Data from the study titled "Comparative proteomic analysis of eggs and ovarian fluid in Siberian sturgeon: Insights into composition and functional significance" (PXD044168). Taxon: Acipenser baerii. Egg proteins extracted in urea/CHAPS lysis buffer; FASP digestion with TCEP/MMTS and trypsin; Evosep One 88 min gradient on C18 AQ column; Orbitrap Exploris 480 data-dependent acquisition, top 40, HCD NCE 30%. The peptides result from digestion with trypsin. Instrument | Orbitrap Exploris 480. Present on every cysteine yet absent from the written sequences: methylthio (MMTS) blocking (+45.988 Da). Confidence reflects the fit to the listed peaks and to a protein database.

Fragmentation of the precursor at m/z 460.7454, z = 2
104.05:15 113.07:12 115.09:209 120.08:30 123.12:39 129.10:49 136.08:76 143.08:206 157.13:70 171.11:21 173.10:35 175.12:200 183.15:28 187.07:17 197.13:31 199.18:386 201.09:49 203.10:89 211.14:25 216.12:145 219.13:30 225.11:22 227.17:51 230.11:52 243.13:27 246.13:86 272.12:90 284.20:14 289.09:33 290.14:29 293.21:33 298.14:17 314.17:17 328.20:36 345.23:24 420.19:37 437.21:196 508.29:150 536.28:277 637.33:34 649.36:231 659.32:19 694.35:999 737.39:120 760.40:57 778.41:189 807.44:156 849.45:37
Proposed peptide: AAELVFDR
Assignment confidence: 99%
Alternatives: none
Modified residues: none | Error: -0.1 ppm | Share of listed intensity explained: 38% | Observed mass: 919.476 Da
Ions assigned: [(115.09, "a2"), (120.08, "imm F"), (143.08, "b2"), (175.12, "y1"), (272.12, "b3"), (290.14, "y2"), (314.17, "int. AEL"), (420.19, "y3-NH3"), (437.21, "y3"), (536.28, "y4"), (649.36, "y5"), (760.40, "y6-H2O"), (778.41, "y6"), (849.45, "y7")]